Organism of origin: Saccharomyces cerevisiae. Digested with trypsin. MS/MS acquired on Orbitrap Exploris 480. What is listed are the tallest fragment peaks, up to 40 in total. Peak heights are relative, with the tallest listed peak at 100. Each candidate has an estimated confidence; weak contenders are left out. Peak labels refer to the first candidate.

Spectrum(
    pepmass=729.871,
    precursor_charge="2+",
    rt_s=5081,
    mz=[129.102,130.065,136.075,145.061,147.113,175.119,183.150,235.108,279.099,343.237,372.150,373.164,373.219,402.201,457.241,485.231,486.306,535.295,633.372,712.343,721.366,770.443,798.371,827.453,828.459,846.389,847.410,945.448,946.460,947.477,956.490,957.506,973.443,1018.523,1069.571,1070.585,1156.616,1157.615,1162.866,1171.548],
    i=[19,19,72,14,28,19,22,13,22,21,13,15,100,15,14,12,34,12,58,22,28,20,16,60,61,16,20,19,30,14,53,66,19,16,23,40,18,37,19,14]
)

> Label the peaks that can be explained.
175.12 (y1); 373.22 (y3); 486.31 (y4); 633.37 (y5); 770.44 (y6); 827.45 (y7); 956.49 (y8); 1069.57 (y9); 535.30 (y9²⁺); 1156.62 (y10); 145.06 (b2); 973.44 (b10); 372.15 (b5-H2O); 485.23 (b6-H2O); 945.45 (a10); 721.37 (precursor-NH3²⁺); 828.46 (y7+i)

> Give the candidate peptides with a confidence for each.
* SGGTSLEGHFLPTR (confidence 0.99)

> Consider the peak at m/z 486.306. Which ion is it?
What appears at m/z 486.306 is y4, namely the last 4 residues (LPTR), charge 1+.

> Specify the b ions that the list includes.
b2 and b10.

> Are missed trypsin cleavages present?
No site was missed.